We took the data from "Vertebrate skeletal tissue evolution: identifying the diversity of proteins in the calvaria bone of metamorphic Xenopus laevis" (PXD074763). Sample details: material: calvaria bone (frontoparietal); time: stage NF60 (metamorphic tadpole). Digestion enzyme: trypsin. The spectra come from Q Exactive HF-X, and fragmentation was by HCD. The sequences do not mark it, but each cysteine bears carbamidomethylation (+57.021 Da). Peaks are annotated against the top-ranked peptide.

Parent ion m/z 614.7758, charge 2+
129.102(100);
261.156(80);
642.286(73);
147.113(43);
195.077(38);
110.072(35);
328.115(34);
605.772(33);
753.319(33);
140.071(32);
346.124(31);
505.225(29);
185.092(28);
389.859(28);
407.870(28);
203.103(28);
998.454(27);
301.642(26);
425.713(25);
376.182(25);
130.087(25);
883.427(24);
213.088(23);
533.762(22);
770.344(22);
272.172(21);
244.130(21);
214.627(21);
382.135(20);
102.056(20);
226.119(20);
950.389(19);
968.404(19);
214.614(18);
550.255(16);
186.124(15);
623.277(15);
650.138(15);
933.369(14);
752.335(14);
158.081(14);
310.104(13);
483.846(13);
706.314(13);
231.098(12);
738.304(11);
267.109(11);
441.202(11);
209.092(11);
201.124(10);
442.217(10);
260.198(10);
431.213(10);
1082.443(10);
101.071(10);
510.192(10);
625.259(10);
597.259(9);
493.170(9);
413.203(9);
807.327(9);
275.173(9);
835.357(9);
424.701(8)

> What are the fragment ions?
101.07 = imm. Q | 102.06 = a(1) | 110.07 = imm. H | 129.10 = y(1)-H2O | 130.09 = y(1)-NH3 | 147.11 = y(1) | 203.10 = a(2) | 213.09 = b(2)-H2O | 231.10 = b(2) | 244.13 = y(2)-NH3 | 261.16 = y(2) | 267.11 = internal HE | 328.12 = b(3)-H2O | 346.12 = b(3) | 376.18 = y(3) | 382.14 = internal HED | 441.20 = b(4)-H2O | 442.22 = y(7)++ | 505.23 = y(4) | 510.19 = internal QHED | 550.26 = y(9)++ | 605.77 = prec-H2O++ | 625.26 = y(5)-NH3 | 642.29 = y(5) | 706.31 = b(6)-H2O | 752.34 = y(6)-H2O | 753.32 = y(6)-NH3 | 770.34 = y(6) | 835.36 = b(7)-H2O | 883.43 = y(7) | 950.39 = b(8)-H2O | 968.40 = b(8) | 998.45 = y(8) | 1082.44 = b(9)

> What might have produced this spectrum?
ETDLQHEDNK (prob. 0.99)

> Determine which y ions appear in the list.
y1, y2, y3, y4, y5, y6, y7, y8 and y9.

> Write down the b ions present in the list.
b2, b3, b8 and b9.

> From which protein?
Golgi integral membrane protein 4 (XELAEV_18027612mg, A0A974CY11), residues 665 to 674; number of other genes with the same peptide: 1.

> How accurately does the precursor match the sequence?
theoretical_mz=614.7757; error=+0.2 ppm.